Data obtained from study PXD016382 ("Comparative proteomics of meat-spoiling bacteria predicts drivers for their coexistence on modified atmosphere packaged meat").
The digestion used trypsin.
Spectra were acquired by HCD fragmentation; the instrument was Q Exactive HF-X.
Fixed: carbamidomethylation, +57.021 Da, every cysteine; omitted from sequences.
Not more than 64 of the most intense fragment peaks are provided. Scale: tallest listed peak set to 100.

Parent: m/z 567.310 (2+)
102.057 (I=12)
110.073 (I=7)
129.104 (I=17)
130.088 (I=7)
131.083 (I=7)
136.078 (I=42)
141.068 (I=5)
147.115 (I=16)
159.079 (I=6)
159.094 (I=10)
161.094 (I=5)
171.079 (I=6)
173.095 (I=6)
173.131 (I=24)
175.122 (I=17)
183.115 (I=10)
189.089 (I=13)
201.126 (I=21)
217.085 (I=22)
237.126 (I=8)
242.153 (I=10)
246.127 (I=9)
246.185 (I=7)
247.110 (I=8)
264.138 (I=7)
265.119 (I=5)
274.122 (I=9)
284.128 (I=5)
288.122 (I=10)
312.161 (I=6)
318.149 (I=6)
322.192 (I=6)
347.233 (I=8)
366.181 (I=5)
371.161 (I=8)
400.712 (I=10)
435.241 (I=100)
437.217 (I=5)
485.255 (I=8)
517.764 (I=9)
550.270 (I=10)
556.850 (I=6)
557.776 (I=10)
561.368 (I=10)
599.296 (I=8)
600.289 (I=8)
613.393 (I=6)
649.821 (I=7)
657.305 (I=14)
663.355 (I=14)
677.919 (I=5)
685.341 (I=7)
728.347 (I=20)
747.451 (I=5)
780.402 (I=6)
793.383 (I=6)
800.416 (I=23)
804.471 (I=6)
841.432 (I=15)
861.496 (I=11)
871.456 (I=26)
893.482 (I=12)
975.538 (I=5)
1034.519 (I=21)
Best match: GTNGGWTLTVK
Reliability: strong, 90%
Mods: none | Chemical formula: C50H80N14O16 | Calculated monoisotopic mass: 1132.5877 Da | Matched intensity: 16% | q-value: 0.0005
What each peak is:
102.057 (I=12) (unknown)
110.073 (I=7) (unknown)
129.104 (I=17) (y(1)-18)
130.088 (I=7) (y(1)-17)
131.083 (I=7) (a(2))
136.078 (I=42) (unknown)
141.068 (I=5) (b(2)-18)
147.115 (I=16) (y(1))
159.079 (I=6) (b(2))
159.094 (I=10) (immonium W)
161.094 (I=5) (unknown)
171.079 (I=6) (unknown)
173.095 (I=6) (unknown)
173.131 (I=24) (unknown)
175.122 (I=17) (unknown)
183.115 (I=10) (unknown)
189.089 (I=13) (unknown)
201.126 (I=21) (unknown)
217.085 (I=22) (unknown)
237.126 (I=8) (unknown)
242.153 (I=10) (unknown)
246.127 (I=9) (unknown)
246.185 (I=7) (y(2))
247.110 (I=8) (unknown)
264.138 (I=7) (unknown)
265.119 (I=5) (unknown)
274.122 (I=9) (unknown)
284.128 (I=5) (unknown)
288.122 (I=10) (unknown)
312.161 (I=6) (unknown)
318.149 (I=6) (unknown)
322.192 (I=6) (unknown)
347.233 (I=8) (y(3))
366.181 (I=5) (unknown)
371.161 (I=8) (unknown)
400.712 (I=10) (unknown)
435.241 (I=100) (unknown)
437.217 (I=5) (unknown)
485.255 (I=8) (unknown)
517.764 (I=9) (unknown)
550.270 (I=10) (unknown)
556.850 (I=6) (unknown)
557.776 (I=10) (unknown)
561.368 (I=10) (y(5))
599.296 (I=8) (unknown)
600.289 (I=8) (unknown)
613.393 (I=6) (unknown)
649.821 (I=7) (unknown)
657.305 (I=14) (unknown)
663.355 (I=14) (unknown)
677.919 (I=5) (unknown)
685.341 (I=7) (unknown)
728.347 (I=20) (unknown)
747.451 (I=5) (y(6))
780.402 (I=6) (unknown)
793.383 (I=6) (unknown)
800.416 (I=23) (unknown)
804.471 (I=6) (y(7))
841.432 (I=15) (unknown)
861.496 (I=11) (y(8))
871.456 (I=26) (unknown)
893.482 (I=12) (unknown)
975.538 (I=5) (y(9))
1034.519 (I=21) (unknown)
Probable second peptide in the scan: QYLAGDFYR/2 at m/z 566.78, with y(1) 175.122, y(3) 485.255, y(4) 600.289, y(5) 657.305, y(6) 728.347, y(7) 841.432